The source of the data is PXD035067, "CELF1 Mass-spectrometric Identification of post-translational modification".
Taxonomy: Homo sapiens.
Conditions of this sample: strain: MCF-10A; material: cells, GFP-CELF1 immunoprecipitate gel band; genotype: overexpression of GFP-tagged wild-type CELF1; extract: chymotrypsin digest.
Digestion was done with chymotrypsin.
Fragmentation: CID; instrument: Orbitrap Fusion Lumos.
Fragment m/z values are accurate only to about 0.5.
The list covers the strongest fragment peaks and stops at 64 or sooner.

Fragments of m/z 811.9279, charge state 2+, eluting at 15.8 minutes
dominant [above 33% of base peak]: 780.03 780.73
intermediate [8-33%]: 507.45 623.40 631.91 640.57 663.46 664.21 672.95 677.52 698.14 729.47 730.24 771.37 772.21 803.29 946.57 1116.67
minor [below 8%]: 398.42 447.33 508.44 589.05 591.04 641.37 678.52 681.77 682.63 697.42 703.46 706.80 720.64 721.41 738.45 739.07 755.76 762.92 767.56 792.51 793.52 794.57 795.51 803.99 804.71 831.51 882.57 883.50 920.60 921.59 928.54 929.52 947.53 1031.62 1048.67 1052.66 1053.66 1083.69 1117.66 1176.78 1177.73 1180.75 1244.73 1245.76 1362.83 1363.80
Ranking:
* IM[+15.9949]ADKQKN[+0.9840]GIKVNF (99%)
Molecular formula: C71H119N19O22S | Calculated mass: 1621.8498 Da | Precursor mass error: -5.3 ppm | Explained intensity: 29% | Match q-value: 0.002 | Protein: Green fluorescent protein (GFP, P42212) | Measured neutral mass: 1621.841 Da
Peak identities: y4 (507.45), y6 (677.52), y7 (792.51), y8 (920.60), y9 (1048.67), y10 (1176.78), y10(2+) (589.05), y12 (1362.83), b4 (447.33), b6 (703.46), b7 (831.51), b8 (946.57), b10 (1116.67), b11 (1244.73), b13(2+) (729.47), y9-17 (1031.62), b8-18 (928.54), b12-18(2+) (663.46), parent-18(2+) (803.29), y4 isotope (508.44), y6 isotope (678.52), y7 isotope (793.52), y8 isotope (921.59), b8 isotope (947.53), b10 isotope (1117.66), y10 isotope (1177.73), b11 isotope (1245.76), y12 isotope (1363.80)